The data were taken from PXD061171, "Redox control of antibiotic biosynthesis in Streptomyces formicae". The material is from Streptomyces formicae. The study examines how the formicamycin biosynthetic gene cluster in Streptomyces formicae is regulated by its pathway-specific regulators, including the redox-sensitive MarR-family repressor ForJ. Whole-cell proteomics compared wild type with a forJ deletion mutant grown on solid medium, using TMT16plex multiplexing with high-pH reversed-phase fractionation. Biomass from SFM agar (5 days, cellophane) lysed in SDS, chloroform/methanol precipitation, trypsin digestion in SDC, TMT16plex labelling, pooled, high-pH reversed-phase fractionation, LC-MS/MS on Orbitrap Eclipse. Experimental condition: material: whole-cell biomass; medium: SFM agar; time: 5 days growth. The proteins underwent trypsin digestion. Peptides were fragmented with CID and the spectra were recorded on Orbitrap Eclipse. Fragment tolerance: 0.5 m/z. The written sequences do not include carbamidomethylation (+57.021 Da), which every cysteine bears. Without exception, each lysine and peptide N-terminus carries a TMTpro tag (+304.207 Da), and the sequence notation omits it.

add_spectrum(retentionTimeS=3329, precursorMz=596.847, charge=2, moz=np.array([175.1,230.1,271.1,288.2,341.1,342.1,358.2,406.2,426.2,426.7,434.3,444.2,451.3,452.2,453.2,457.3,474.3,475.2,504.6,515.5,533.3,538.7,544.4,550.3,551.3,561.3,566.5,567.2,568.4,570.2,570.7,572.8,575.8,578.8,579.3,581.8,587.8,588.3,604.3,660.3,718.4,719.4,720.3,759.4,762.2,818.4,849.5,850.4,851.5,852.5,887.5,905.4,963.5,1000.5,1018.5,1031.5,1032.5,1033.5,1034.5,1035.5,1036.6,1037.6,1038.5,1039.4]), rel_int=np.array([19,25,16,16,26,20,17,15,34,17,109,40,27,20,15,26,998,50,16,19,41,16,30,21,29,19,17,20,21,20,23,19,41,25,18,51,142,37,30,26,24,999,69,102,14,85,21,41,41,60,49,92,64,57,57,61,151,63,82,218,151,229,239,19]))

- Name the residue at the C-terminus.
  That is arginine (R).

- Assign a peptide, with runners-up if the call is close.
  EVADVSLR [almost certain, 99%]

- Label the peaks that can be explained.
  175.1 y1, 288.2 y2, 406.2 a1, 434.3 b1, 457.3 y4-NH3, 474.3 y4, 475.2 y4 isotope, 533.3 b2, 587.8 parent-H2O^2+, 604.3 b3, 660.3 y6, 719.4 b4, 720.3 b4 isotope, 759.4 y7, 818.4 b5, 887.5 b6-H2O, 905.4 b6, 1000.5 b7-H2O, 1018.5 b7

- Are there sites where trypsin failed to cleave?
  Count: 0.